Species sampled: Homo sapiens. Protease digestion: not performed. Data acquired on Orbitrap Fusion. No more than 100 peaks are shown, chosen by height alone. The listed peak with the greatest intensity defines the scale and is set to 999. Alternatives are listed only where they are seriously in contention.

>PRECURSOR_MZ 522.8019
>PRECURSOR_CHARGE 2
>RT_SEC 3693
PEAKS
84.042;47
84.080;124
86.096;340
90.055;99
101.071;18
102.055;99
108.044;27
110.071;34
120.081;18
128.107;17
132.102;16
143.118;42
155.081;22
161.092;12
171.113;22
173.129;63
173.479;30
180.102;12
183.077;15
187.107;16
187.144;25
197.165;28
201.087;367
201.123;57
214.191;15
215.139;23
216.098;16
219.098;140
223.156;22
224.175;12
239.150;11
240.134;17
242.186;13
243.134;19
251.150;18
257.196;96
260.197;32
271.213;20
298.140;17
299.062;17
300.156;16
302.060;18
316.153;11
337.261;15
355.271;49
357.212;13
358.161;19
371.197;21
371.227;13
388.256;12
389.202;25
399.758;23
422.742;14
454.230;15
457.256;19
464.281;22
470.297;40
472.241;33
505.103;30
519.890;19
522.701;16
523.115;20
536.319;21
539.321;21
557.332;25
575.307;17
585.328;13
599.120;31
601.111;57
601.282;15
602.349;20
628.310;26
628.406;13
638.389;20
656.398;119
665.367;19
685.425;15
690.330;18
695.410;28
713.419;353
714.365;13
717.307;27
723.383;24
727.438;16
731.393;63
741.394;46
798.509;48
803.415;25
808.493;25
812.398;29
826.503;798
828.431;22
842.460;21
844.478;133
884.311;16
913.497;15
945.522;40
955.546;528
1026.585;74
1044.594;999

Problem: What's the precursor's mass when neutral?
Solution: A neutral mass of 1043.589 Da follows from (m/z − 1.00728) × 2.

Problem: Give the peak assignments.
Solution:
- 90.055: y1 +A
- 219.098: y2 +E
- 389.202: y4 +GI
- 575.307: y6 +SV
- 690.330: y7 +D
- 803.415: y8 +L
- 242.186: b2 +KI
- 355.271: b3 +L
- 470.297: b4 +D
- 557.332: b5 +S
- 656.398: b6 +V
- 713.419: b7 +G
- 357.212: b7++
- 826.503: b8 +I
- 955.546: b9 +E
- 201.087: y2-H2O
- 371.197: y4-H2O
- 224.175: b2-H2O
- 337.261: b3-H2O
- 539.321: b5-H2O
- 638.389: b6-H2O
- 695.410: b7-H2O
- 808.493: b8-H2O
- 214.191: a2
- 628.406: a6
- 685.425: a7
- 798.509: a8
- 1044.594: precursor
- 143.118: int GI-CO
- 171.113: int GI
- 187.107: int SV
- 215.139: int IE-CO
- 243.134: int IE
- 298.140: int LDS-H2O
- 300.156: int GIE
- 316.153: int LDS
- 84.080: K-NH3 immonium
- 86.096: L/I immonium
- 102.055: E immonium

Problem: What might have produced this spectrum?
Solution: KILDSVGIEA 99%
Probably mixed in: VTIEDVQKL, 2+, precursor 522.80. Ions: y1 132.102, b2 201.123, y2 260.197, y3 388.256, y5 602.349, y6 731.393, y7 844.478, b8 913.497, y8 945.522